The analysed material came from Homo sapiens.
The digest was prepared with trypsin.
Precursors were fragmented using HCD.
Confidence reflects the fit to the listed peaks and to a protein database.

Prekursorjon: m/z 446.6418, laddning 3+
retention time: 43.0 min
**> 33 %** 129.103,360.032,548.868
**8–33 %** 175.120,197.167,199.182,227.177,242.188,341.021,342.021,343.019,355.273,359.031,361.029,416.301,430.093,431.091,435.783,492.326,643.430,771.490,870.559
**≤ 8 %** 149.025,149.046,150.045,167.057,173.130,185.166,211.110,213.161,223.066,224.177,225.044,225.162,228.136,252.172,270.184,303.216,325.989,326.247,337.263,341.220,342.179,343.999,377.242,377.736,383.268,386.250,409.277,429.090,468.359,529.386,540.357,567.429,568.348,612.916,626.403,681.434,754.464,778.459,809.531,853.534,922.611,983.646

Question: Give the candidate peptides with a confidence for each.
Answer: LKLLVQNILKR, 99%

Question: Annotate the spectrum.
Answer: 175.120 is y1, 303.216 is y2, 416.301 is y3, 529.386 is y4, 643.430 is y5, 771.490 is y6, 386.250 is y6^2, 870.559 is y7, 435.783 is y7^2, 983.646 is y8, 492.326 is y8^2, 548.868 is y9^2, 612.916 is y10^2, 242.188 is b2, 355.273 is b3, 468.359 is b4, 567.429 is b5, 809.531 is b7, 922.611 is b8, 626.403 is y5-NH3, 754.464 is y6-NH3, 377.736 is y6-NH3^2, 853.534 is y7-NH3, 540.357 is y9-NH3^2, 224.177 is b2-H2O, 225.162 is b2-NH3, 337.263 is b3-H2O, 326.247 is int(LLV), 341.220 is int(LVQ), 342.179 is int(VQN)